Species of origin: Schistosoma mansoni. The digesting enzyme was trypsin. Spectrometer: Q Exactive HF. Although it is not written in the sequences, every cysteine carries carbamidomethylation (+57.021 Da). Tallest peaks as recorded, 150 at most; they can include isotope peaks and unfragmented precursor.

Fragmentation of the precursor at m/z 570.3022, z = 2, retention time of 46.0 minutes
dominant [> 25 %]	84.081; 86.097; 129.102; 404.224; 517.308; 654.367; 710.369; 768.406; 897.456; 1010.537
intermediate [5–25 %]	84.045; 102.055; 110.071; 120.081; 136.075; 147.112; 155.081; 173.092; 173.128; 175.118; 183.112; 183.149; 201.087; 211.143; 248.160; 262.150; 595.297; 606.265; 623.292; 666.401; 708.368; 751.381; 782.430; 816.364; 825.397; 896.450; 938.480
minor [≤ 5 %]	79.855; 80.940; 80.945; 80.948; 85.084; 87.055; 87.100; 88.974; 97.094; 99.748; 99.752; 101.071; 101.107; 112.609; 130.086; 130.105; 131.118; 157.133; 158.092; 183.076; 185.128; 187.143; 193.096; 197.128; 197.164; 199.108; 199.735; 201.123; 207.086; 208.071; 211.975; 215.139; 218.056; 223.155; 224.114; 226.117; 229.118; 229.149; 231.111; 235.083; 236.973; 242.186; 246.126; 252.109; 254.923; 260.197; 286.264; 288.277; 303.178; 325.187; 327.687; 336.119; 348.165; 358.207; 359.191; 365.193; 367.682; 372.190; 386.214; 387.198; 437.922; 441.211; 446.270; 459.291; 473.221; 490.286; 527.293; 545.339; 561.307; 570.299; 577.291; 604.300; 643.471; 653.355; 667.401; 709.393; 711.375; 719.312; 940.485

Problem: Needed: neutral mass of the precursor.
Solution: By the relation M = (m/z − 1.00728) × 2, M is 1138.590 Da.

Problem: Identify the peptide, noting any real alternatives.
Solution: {"[Gln->pyro-Glu]-QFINHITQR": "99%"}

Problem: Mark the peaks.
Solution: 86.097 = L/I immonium; 404.224 = y3; 517.308 = y4; 768.406 = y6; 654.367 = y5; 175.118 = y1; 110.071 = H immonium; 623.292 = b5; 595.297 = a5; 120.081 = F immonium; 751.381 = y6-17; 84.045 = a1; 606.265 = b5-17; 187.143 = internal IT-28; 570.299 = precursor^2+; 303.178 = y2; 231.111 = a2; 327.687 = y5^2+; 365.193 = internal INH; 372.190 = b3; 101.071 = Q immonium; 252.109 = internal NH; 87.100 = L/I immonium iso1; 87.055 = N immonium; 387.198 = y3-17; 386.214 = y3-18; 215.139 = internal IT; 224.114 = internal NH-28; 158.092 = y1-17; 197.128 = internal IT-18

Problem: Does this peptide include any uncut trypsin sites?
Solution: No missed sites.

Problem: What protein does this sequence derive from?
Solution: Nesprin-1 (A0A5K4FED1), residues 720 to 728; it is shared, with other genes numbering 2.